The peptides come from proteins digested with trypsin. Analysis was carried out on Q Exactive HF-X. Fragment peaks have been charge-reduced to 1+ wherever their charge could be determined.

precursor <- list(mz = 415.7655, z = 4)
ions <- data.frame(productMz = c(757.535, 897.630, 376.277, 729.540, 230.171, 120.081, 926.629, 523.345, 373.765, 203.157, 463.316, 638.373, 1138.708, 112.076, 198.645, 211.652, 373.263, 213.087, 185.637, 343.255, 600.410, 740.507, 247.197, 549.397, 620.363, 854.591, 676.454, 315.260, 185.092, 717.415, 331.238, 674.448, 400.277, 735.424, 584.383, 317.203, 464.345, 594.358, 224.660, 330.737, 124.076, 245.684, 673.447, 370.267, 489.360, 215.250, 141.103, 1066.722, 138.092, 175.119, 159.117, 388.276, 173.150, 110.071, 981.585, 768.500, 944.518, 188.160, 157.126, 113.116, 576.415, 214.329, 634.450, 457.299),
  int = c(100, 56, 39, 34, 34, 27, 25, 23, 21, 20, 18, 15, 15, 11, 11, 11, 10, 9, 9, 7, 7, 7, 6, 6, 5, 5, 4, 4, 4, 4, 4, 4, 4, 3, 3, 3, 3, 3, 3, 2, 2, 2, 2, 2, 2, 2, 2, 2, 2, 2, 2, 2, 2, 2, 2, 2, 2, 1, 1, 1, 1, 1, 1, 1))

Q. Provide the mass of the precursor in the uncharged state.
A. Result 1659.033 Da; calc: (m/z − 1.00728) × 4.

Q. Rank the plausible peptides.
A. (tmt)-IGK(tmt)PAPDFK(tmt), 0.99

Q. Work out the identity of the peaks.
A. F immonium at 120.081; PD-CO internal at 185.092; PD internal at 213.087; cleaved tag at 230.171; a(1)+ at 315.260; b(1)+ at 343.255; b(3)-H2O++ at 370.267; y(1)+ at 376.277; b(2)+ at 400.277; b(5)++ at 463.316; y(2)+ at 523.345; y(3)-H2O+ at 620.363; y(3)+ at 638.373; y(4)-H2O+ at 717.415; a(3)+ at 729.540; y(4)+ at 735.424; b(3)-NH3+ at 740.507; b(3)+ at 757.535; b(4)+ at 854.591

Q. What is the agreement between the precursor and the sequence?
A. Using the theoretical m/z of 415.7655, one obtains an error of 0.0 ppm.

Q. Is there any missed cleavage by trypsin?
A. The peptide contains none.

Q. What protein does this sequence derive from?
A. Peroxiredoxin-2 (PRDX2, P32119), residues 8 to 16.